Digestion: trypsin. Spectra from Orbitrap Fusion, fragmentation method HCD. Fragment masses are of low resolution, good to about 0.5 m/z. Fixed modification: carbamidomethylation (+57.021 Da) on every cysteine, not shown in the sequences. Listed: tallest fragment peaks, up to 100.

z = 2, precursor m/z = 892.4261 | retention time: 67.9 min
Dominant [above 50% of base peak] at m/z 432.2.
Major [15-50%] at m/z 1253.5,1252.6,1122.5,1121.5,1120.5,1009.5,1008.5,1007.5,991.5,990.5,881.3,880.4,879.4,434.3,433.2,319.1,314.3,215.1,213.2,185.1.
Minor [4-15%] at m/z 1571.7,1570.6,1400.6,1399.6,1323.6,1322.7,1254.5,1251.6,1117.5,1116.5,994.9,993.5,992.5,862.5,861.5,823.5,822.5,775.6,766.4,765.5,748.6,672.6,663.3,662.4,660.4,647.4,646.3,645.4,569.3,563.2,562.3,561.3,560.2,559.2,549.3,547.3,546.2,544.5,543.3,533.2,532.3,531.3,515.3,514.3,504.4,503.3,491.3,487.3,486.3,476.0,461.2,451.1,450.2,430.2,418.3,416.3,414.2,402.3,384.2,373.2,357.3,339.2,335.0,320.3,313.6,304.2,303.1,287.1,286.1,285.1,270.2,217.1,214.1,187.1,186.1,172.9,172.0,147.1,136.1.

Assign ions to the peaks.
147.1 y1, 335.0 y3, 432.2 y4, 561.3 y5, 765.5 y7, 822.5 y8, 879.4 y9, 1007.5 y10, 1253.5 y12, 1400.6 y13, 1571.7 y15, 213.2 b2, 270.2 b3, 384.2 b4, 531.3 b5, 414.2 y4-H2O, 543.3 y5-H2O, 861.5 y9-H2O, 990.5 y10-NH3, 514.3 b5-NH3, 660.4 b6-H2O, 185.1 a2, 503.3 a5, 1254.5 y12 13C

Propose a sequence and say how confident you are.
VIGNFM(ox)VQGGGFEPGMK (0.99)

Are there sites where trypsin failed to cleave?
No site was missed.